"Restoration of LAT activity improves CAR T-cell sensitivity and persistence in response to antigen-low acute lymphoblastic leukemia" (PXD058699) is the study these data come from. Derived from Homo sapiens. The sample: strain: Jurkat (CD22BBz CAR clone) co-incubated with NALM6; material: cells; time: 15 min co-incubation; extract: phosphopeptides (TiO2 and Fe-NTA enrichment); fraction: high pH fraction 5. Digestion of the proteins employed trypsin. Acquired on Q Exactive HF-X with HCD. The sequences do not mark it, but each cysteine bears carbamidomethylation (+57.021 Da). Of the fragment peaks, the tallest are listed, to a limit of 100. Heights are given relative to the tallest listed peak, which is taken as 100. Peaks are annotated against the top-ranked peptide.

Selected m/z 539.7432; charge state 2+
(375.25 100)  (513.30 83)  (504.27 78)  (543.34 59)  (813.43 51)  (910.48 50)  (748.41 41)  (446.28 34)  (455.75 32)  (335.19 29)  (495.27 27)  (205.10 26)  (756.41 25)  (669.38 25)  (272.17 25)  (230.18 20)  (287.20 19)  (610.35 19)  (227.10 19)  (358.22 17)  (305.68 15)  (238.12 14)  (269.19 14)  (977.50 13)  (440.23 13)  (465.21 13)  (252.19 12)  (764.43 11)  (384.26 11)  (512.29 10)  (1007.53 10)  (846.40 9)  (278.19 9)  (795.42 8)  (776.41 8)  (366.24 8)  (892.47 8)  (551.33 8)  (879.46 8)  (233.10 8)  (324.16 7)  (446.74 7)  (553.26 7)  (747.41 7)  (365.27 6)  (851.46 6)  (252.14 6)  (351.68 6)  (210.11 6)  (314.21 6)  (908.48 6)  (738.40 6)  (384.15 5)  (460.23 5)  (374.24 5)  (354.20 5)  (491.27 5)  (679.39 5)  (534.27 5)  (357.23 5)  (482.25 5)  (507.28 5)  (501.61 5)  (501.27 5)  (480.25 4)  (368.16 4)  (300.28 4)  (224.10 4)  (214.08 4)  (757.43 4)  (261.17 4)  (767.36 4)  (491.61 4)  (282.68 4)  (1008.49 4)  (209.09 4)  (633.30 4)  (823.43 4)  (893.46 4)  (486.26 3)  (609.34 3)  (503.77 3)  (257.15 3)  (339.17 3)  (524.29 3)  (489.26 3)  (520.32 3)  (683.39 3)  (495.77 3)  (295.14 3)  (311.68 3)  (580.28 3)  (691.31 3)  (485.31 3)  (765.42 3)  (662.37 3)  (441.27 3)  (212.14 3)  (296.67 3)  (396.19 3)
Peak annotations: y2 +TK(+4.03) 252.19; y3 +I 365.27; y5 +GE 551.33; y6 +Q 679.39; y7 +S(+79.97) 846.40; b2 +TM 233.10; y6-NH3 662.37; y7-H3PO4 748.41; y8-H3PO4 879.46; y8-H3PO4++ 440.23; a2 205.10
Top hit: TMS(+79.97)QGEITK(+4.03)
Est. probability: 0.85
Modified residues: phosphorylation on S3 and a SILAC label on K9 | Chemical formula: C40H68[2H]4N11O19PS | Calculated mass: 1077.4715 Da | Precursor error: +0.3 ppm | Intensity explained: 11% | Bond coverage: 5 of 8 | Taxon: Homo sapiens | Residues whose order the peaks leave open: T1-M2, G5-E6, T8-K9